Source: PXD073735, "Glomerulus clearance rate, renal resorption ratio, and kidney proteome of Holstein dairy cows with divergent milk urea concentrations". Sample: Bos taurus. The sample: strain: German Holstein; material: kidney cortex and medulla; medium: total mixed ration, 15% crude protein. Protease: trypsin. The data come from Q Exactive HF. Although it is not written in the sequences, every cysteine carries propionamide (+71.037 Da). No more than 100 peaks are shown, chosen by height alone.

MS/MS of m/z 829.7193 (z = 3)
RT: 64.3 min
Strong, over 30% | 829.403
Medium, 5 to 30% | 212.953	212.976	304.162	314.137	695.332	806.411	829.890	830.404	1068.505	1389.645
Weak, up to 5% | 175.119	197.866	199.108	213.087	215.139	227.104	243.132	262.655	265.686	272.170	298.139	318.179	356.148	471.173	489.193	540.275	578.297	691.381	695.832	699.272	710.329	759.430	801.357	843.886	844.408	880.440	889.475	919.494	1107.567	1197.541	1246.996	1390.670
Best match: IESDVQEPAEPEEDLDIM[Oxidation]LGNK
Certainty: strong, 90%
Alternative assignments: nothing close
Modifications: oxidation on M18; Elemental formula: C104H167N25O43S; Calculated mass: 2486.1370 Da; Bond coverage: 8 of 21; From protein: Eukaryotic translation initiation factor 2 subunit 2 (EIF2S2, Q5E9D0); Protein positions: 103-124; Species: Bos taurus; Neutral mass: 2486.136 Da; Order not shown by the fragments: I1-E2, S3-E7, P8-E10, P11-D14, M18-L19, G20-K22
Labelled peaks: 215.139 (a2), 243.132 (b2), 298.139 (int. EPA), 318.179 (y3), 356.148 (int. EPE), 471.173 (int. PEED), 578.297 (y5), 691.381 (y6), 695.332 (y12^2), 695.832 (y12^2 isotope), 801.357 (b7), 806.411 (y7), 843.886 (y15^2), 919.494 (y8), 1389.645 (y12)